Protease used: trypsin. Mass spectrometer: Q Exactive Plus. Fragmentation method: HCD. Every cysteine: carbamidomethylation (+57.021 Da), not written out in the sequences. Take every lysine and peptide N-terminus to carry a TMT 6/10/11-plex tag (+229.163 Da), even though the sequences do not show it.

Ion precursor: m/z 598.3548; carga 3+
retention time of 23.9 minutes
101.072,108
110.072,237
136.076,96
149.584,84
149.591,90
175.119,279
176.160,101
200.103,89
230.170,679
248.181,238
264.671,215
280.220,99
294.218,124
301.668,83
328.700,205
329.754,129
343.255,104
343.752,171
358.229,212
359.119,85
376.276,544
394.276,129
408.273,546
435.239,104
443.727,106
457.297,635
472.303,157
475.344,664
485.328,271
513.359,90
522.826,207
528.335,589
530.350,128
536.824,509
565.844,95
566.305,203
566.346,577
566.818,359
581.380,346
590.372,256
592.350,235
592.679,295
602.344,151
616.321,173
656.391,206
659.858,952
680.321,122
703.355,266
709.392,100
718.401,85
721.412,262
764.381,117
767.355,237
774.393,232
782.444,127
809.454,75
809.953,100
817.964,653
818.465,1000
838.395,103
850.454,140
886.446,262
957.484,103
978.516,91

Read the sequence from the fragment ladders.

Given a precursor m/z of 598.3548 and a charge of 3+, the neutral mass equals 1792.043 Da.

The y series is read from the C-terminus and starts from water plus a proton (19.018):
y1 376.276: +357.258 = K(+229.16)
y2 475.344: +99.068 = V
y3 590.372: +115.028 = D
y4 721.412: +131.040 = M
y5 850.454: +129.042 = E
y6 978.516: +128.062 = Q
MH+ exceeds the last y ion by 814.53, corresponding to an unresolved gap

Combined: (814.53 Da)QEMDVK. These steps give only the mass of each gap.

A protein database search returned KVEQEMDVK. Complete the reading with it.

- [+229.1629]-K[+229.1629]VE: calculated 814.532, observed 814.53
Peptide mass: 1792.037 Da (calculated).

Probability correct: 0.99
Annotated peaks: 659.858 -> b7++, 230.170 -> cleaved tag, 475.344 -> y2+, 408.273 -> b3++, 376.276 -> y1+, 536.824 -> b5++, 592.679 -> parent-NH3+++, 721.412 -> y4+, 590.372 -> y3+, 592.350 -> parent-H2O+++, 343.752 -> b2++, 472.303 -> b4++, 602.344 -> b6++, 850.454 -> y5+, 294.218 -> b1++, 101.072 -> Q immonium, 709.392 -> b8++, 978.516 -> y6+